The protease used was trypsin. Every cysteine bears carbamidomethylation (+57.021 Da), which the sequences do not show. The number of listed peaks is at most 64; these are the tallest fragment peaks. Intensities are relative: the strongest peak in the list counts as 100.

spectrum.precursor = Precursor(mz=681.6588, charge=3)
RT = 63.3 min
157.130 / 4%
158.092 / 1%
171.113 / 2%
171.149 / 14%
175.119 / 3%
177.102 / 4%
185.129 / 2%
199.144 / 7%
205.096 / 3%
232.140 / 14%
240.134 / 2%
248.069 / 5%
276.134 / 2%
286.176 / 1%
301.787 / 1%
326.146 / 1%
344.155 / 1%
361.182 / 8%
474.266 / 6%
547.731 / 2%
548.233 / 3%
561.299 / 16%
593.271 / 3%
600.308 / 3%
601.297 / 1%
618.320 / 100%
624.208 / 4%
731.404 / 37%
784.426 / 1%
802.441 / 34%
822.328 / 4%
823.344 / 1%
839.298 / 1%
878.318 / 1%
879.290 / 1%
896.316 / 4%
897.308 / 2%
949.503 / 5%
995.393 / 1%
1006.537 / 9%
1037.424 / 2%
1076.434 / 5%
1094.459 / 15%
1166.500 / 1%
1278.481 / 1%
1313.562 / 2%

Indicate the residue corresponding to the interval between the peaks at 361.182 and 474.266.
The spacing comes out at 113.084. That corresponds to leucine or isoleucine (L/I), residue mass 113.084.

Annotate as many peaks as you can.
{"y1": 175.119, "y2": 232.140, "y3": 361.182, "y4": 474.266, "y5": 561.299, "y6": 618.320, "y7": 731.404, "y8": 802.441, "y9": 949.503, "y10": 1006.537, "b2": 199.144, "b3": 286.176, "b5": 593.271, "b10": 1094.459, "y1-17": 158.092, "y3-17": 344.155, "y6-18": 600.308, "y6-17": 601.297, "y8-18": 784.426, "a2": 171.149, "internal-IG": 171.113, "internal-GF-28": 177.102, "internal-AI": 185.129, "internal-GF": 205.096, "internal-SC": 248.069, "internal-GFA": 276.134}

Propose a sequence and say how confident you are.
* VVSCFNDSQGFAIGSIEGR	high

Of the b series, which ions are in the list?
b2, b3, b5 and b10.